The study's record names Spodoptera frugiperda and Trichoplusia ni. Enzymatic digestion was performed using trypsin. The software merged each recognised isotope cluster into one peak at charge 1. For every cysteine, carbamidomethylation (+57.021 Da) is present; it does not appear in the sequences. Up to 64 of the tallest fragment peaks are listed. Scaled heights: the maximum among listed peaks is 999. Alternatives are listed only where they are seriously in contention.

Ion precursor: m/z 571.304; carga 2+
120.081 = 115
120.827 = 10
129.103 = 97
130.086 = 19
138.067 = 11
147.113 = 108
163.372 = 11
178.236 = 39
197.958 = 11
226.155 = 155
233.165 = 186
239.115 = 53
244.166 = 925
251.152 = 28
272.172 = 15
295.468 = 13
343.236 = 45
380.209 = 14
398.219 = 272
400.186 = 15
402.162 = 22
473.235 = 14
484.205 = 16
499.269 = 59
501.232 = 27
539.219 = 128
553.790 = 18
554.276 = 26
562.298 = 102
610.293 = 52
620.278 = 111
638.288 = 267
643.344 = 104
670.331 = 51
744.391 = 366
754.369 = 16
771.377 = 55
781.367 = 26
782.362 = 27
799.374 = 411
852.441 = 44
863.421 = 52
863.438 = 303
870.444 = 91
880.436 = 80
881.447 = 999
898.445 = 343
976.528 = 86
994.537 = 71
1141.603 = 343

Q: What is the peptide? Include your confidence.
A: FLHTGNEVPK
Probability: 99%

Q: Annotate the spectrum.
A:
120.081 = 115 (imm. F)
120.827 = 10 (unassigned)
129.103 = 97 (y1-H2O)
130.086 = 19 (y1-NH3)
138.067 = 11 (unassigned)
147.113 = 108 (y1)
163.372 = 11 (unassigned)
178.236 = 39 (unassigned)
197.958 = 11 (unassigned)
226.155 = 155 (y2-H2O)
233.165 = 186 (a2)
239.115 = 53 (int(HT))
244.166 = 925 (y2)
251.152 = 28 (int(LH))
272.172 = 15 (unassigned)
295.468 = 13 (unassigned)
343.236 = 45 (y3)
380.209 = 14 (b3-H2O)
398.219 = 272 (b3)
400.186 = 15 (b7++)
402.162 = 22 (int(TGNE))
473.235 = 14 (unassigned)
484.205 = 16 (unassigned)
499.269 = 59 (b4)
501.232 = 27 (unassigned)
539.219 = 128 (unassigned)
553.790 = 18 (unassigned)
554.276 = 26 (unassigned)
562.298 = 102 (parent-H2O++)
610.293 = 52 (unassigned)
620.278 = 111 (unassigned)
638.288 = 267 (unassigned)
643.344 = 104 (y6)
670.331 = 51 (b6)
744.391 = 366 (y7)
754.369 = 16 (unassigned)
771.377 = 55 (a7)
781.367 = 26 (b7-H2O)
782.362 = 27 (b7-NH3)
799.374 = 411 (b7)
852.441 = 44 (unassigned)
863.421 = 52 (unassigned)
863.438 = 303 (y8-H2O)
870.444 = 91 (a8)
880.436 = 80 (b8-H2O)
881.447 = 999 (y8)
898.445 = 343 (b8)
976.528 = 86 (y9-H2O)
994.537 = 71 (y9)
1141.603 = 343 (parent)

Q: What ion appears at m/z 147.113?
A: The signal at m/z 147.113 is annotated y1: the last residue (K), charge 1+.

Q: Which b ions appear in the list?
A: b3, b4, b6, b7 and b8.